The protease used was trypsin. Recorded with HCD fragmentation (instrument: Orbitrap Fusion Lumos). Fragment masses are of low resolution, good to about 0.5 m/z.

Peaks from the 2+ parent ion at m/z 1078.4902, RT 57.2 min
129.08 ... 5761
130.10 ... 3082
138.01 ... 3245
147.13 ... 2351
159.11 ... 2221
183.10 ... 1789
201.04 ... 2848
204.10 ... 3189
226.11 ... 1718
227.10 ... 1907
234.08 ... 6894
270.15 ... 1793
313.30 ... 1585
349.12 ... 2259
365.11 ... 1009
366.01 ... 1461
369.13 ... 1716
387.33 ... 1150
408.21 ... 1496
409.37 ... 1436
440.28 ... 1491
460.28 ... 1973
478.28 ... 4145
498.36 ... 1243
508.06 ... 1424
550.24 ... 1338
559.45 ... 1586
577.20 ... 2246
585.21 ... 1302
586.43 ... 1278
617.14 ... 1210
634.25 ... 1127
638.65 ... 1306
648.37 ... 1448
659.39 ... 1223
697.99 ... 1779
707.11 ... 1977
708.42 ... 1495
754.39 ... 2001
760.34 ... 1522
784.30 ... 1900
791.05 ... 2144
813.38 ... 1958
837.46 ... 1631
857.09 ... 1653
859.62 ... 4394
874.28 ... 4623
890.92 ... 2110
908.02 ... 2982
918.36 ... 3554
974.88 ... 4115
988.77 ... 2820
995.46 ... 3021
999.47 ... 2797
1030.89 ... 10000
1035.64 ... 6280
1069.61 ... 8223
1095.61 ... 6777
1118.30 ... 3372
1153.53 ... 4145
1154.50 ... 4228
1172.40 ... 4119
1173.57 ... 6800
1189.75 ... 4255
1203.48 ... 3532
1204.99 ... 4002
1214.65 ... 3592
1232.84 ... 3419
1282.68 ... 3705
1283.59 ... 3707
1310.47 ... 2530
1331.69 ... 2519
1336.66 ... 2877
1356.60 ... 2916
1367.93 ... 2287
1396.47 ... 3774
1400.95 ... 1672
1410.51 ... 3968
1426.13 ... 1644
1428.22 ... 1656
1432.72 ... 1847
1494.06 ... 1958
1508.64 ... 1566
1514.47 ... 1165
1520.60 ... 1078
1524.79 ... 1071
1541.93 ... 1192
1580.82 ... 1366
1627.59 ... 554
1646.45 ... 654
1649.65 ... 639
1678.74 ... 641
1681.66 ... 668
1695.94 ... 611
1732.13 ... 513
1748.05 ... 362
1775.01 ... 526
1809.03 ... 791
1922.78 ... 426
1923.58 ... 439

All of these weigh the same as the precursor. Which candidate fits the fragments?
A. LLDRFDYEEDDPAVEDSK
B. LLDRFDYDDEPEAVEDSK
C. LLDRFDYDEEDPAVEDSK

B
Per candidate, the matched b and y ions number 16 for A, 21 for B and 18 for C.

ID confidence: 99%
Identified fragments:
147.13 y(1)+
234.08 y(2)+
349.12 y(3)+
478.28 y(4)+
577.20 y(5)+
648.37 y(6)+
874.28 y(8)+
1118.30 y(10)+
1396.47 y(12)+
908.02 y(15)++
227.10 b(2)+
498.36 b(4)+
760.34 b(6)+
1153.53 b(9)+
1282.68 b(10)+
1508.64 b(12)+
1678.74 b(14)+
1922.78 b(16)+
129.08 y(1)-H2O+
617.14 y(11)++ or a(5)+
1069.61 parent-H2O++
1283.59 b(10)+ isotope
1923.58 b(16)+ isotope